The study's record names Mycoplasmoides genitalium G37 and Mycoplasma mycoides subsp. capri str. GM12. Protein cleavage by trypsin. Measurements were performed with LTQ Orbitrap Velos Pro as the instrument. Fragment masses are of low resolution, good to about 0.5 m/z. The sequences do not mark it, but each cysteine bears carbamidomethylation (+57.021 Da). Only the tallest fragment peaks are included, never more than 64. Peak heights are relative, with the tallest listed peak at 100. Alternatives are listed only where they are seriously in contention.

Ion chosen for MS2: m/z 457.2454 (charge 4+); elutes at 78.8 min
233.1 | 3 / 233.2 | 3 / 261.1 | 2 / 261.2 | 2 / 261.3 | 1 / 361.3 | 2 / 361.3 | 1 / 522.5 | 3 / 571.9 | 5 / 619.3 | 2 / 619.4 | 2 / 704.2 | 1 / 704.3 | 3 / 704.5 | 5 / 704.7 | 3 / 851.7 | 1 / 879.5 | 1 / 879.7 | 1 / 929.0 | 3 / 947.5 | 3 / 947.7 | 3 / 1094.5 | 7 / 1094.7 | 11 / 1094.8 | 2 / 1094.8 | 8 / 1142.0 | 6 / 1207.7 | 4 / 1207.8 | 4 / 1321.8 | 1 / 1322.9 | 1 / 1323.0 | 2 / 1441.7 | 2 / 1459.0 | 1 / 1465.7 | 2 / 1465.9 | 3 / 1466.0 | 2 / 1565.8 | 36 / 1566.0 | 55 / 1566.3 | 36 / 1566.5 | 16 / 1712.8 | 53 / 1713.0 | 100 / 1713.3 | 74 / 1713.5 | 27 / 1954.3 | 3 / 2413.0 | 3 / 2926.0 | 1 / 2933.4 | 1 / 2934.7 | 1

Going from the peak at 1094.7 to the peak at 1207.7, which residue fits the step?
A difference of 113.0 is observed; it matches leucine or isoleucine (L/I), residue mass 113.1.

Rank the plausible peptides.
IFDKDIFDKDIDITK
Match confidence: 99%
Competing matches: none

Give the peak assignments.
233.2 → a2+
261.3 → b2+
361.3 → y3+
571.9 → y14+++
619.3 → b5+
704.5 → y6+
879.5 → b7+
947.5 → y8+
1094.7 → y9+
1207.7 → y10+
1465.9 → b12+
1566.0 → y13+
1713.0 → y14+

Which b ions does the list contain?
b2, b5, b7 and b12.